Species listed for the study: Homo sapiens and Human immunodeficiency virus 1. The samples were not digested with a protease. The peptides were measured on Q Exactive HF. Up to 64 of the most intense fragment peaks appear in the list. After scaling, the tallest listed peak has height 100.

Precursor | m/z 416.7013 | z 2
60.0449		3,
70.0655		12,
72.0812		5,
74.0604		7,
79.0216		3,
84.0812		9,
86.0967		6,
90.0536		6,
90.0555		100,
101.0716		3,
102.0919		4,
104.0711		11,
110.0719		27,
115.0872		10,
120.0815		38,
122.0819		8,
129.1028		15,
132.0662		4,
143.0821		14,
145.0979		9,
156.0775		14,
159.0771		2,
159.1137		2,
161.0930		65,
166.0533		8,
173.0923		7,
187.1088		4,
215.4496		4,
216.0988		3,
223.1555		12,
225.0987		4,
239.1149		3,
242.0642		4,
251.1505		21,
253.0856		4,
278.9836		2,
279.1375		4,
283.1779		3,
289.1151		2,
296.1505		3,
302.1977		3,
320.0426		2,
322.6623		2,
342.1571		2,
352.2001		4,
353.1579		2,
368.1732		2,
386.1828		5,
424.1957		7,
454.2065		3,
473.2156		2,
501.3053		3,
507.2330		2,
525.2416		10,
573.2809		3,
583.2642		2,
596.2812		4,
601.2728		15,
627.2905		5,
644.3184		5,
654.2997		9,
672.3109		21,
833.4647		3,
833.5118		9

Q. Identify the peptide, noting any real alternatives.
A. FTHSGAAAA
Reliability: confident, 98%

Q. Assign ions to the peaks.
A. 90.0555 -> y1, 161.0930 -> y2, 386.1828 -> b3, 473.2156 -> b4, 601.2728 -> b6, 672.3109 -> b7, 143.0821 -> y2-H2O, 368.1732 -> b3-H2O, 583.2642 -> b6-H2O, 654.2997 -> b7-H2O, 573.2809 -> a6, 644.3184 -> a7, 216.0988 -> internal SGA, 225.0987 -> internal HS, 239.1149 -> internal TH, 353.1579 -> internal HSGA, 60.0449 -> Imm-S, 74.0604 -> Imm-T, 110.0719 -> Imm-H, 120.0815 -> Imm-F